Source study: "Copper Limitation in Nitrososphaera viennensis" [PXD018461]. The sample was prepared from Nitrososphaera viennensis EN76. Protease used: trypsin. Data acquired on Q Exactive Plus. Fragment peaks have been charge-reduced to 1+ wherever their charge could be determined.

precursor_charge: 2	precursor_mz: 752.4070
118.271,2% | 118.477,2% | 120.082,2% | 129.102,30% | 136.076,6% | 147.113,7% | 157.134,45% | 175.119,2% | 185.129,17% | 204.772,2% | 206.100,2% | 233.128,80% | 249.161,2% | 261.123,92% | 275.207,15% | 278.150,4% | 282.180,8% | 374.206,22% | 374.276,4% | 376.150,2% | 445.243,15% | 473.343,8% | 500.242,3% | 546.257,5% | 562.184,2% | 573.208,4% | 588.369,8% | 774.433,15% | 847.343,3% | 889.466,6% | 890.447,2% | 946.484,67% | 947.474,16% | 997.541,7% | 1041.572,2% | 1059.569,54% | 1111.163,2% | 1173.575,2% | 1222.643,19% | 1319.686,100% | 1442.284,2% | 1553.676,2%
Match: ALPYLGDADDVVKK
Probability correct: 99%
Modifications: none
Formula: C68H110N16O22
Matched intensity: 91%
Backbone bonds with an ion: 11 of 13
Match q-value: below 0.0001
From protein: Glucose/ribitol dehydrogenase family protein (sdr-1, A0A060HH82)
Residues: 241-254
Fragment matches: 129.10 [y1-H2O]; 136.08 [Y immonium]; 147.11 [y1]; 157.13 [a2]; 185.13 [b2]; 233.13 [int PY-CO]; 261.12 [int PY]; 275.21 [y2]; 282.18 [b3]; 374.21 [int LPY]; 374.28 [y3]; 445.24 [b4]; 473.34 [y4]; 546.26 [int PYLGD]; 588.37 [y5]; 774.43 [y7]; 889.47 [y8]; 946.48 [y9]; 1041.57 [y10-H2O]; 1059.57 [y10]; 1222.64 [y11]; 1319.69 [y12]